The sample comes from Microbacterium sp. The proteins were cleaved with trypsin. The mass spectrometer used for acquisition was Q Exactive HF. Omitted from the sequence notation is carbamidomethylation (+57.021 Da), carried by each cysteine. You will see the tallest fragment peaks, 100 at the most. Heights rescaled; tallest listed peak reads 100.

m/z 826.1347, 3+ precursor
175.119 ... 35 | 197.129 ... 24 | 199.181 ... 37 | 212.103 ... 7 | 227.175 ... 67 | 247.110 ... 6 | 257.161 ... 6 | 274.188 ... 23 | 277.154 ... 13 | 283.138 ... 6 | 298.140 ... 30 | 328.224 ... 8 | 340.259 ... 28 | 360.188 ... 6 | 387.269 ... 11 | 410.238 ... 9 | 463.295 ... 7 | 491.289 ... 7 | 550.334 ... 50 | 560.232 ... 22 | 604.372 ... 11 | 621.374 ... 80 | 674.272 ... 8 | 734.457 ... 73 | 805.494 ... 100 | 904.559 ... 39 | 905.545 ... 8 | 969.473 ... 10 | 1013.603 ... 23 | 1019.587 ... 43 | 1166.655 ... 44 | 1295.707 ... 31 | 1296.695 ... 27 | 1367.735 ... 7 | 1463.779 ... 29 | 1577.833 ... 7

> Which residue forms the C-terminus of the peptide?
The residue is arginine (R).

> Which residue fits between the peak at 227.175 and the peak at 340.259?
The spacing comes out at 113.084. That corresponds to leucine or isoleucine (L/I), residue mass 113.084.

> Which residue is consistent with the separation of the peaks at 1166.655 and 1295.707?
Delta = 129.052; match: glutamate (E) (residue mass 129.043).

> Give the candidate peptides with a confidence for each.
LLLYTPVVNPAEFDVAIAYLVR
Match confidence: very high, 99%

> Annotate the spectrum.
805.494 → y(7)
621.374 → y(5)
734.457 → y(6)
227.175 → b(2)
550.334 → y(4)
1166.655 → y(10)
1019.587 → y(9)
904.559 → y(8)
199.181 → a(2)
175.119 → y(1)
1295.707 → y(11)
298.140 → PAE internal
1463.779 → y(13)
340.259 → b(3)
197.129 → PV internal
274.188 → y(2)
1013.603 → b(9)
560.232 → PAEFD internal
277.154 → LY internal
604.372 → b(5)
387.269 → y(3)
410.238 → PVVN internal
1577.833 → y(14)
491.289 → LLYT internal
212.103 → NP internal
257.161 → y(2)-NH3
283.138 → NPA internal

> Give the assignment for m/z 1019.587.
At m/z 1019.587: y(9), corresponding to the last 9 residues (DVAIAYLVR), charge 1+.

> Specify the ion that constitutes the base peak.
That's y(7) at m/z 805.494, in other words the last 7 residues (AIAYLVR), charge 1+.